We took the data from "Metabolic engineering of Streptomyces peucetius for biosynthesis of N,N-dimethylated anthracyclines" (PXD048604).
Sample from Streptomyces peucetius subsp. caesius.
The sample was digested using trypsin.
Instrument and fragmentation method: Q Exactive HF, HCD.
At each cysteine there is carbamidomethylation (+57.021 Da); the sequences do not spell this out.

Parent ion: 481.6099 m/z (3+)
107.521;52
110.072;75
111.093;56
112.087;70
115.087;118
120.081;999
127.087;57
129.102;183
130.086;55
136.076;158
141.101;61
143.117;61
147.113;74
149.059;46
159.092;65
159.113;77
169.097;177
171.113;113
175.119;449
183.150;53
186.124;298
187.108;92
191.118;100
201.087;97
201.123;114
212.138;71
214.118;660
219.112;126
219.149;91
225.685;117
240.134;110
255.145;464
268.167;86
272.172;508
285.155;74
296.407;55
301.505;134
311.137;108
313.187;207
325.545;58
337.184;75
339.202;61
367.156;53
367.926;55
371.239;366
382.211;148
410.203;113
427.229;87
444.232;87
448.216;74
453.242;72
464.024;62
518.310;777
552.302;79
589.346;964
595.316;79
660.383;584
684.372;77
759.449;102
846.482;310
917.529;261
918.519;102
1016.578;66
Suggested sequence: GGVVNVASVAAFVPR, probability 99%
PTMs: none; Molecular formula: C65H107N19O18; Error: +2.6 ppm; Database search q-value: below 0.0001
Ions assigned:
107.521;52 n/a
110.072;75 n/a
111.093;56 n/a
112.087;70 imm. R-NH3
115.087;118 n/a
120.081;999 imm. F
127.087;57 n/a
129.102;183 n/a
130.086;55 n/a
136.076;158 n/a
141.101;61 n/a
143.117;61 internal-VA-CO
147.113;74 n/a
149.059;46 n/a
159.092;65 n/a
159.113;77 internal-SV-CO
169.097;177 internal-SV-H2O
171.113;113 internal-VA
175.119;449 y1
183.150;53 n/a
186.124;298 y3++
187.108;92 internal-SV
191.118;100 internal-AF-CO
201.087;97 n/a
201.123;114 n/a
212.138;71 n/a
214.118;660 b3
219.112;126 internal-AF
219.149;91 n/a
225.685;117 n/a
240.134;110 n/a
255.145;464 y2-NH3
268.167;86 n/a
272.172;508 y2
285.155;74 internal-NVA
296.407;55 n/a
301.505;134 n/a
311.137;108 n/a
313.187;207 b4
325.545;58 n/a
337.184;75 n/a
339.202;61 n/a
367.156;53 n/a
367.926;55 n/a
371.239;366 y3
382.211;148 n/a
410.203;113 b5-NH3
427.229;87 b5
444.232;87 n/a
448.216;74 n/a
453.242;72 n/a
464.024;62 n/a
518.310;777 y4
552.302;79 n/a
589.346;964 y5
595.316;79 n/a
660.383;584 y6
684.372;77 b8
759.449;102 y7
846.482;310 y8
917.529;261 y9
918.519;102 n/a
1016.578;66 y10